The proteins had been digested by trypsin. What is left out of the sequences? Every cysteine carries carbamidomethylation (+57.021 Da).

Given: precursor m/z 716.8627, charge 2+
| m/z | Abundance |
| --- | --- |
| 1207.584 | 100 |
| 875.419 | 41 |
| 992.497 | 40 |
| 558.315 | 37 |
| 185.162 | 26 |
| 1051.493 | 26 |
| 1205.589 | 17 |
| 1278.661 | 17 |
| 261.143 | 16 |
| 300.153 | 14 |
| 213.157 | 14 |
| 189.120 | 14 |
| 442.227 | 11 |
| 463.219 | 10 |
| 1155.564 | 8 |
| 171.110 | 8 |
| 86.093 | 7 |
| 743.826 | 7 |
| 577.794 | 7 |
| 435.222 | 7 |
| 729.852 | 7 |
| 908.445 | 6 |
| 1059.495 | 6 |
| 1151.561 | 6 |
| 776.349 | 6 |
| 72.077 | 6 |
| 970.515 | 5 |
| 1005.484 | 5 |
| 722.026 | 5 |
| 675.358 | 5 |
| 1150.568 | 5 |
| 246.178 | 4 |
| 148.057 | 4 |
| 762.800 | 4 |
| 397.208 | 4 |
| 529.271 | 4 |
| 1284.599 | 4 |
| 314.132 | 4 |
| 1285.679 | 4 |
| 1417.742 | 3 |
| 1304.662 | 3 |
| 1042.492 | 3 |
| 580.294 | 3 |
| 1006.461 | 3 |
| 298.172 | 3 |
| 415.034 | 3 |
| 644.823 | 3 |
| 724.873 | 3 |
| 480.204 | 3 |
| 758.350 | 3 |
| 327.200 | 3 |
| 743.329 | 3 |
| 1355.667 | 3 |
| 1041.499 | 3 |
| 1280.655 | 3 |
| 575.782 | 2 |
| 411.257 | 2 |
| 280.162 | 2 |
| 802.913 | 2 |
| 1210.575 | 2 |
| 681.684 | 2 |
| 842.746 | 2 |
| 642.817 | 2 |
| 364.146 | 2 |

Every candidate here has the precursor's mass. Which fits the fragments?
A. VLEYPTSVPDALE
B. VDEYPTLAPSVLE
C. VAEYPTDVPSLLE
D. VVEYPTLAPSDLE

Choice C (VAEYPTDVPSLLE). Matches among the b and y ions: 3 for A, 2 for B, 10 for C and 3 for D.

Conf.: 0.99
Assigned peaks: 171.110 = b2 | 261.143 = y2 | 300.153 = b3 | 411.257 = int. PSLL | 435.222 = a4 | 463.219 = b4 | 558.315 = y5 | 758.350 = b7-H2O | 776.349 = b7 | 875.419 = b8 | 970.515 = y9 | 1041.499 = b10-H2O | 1059.495 = b10 | 1285.679 = b12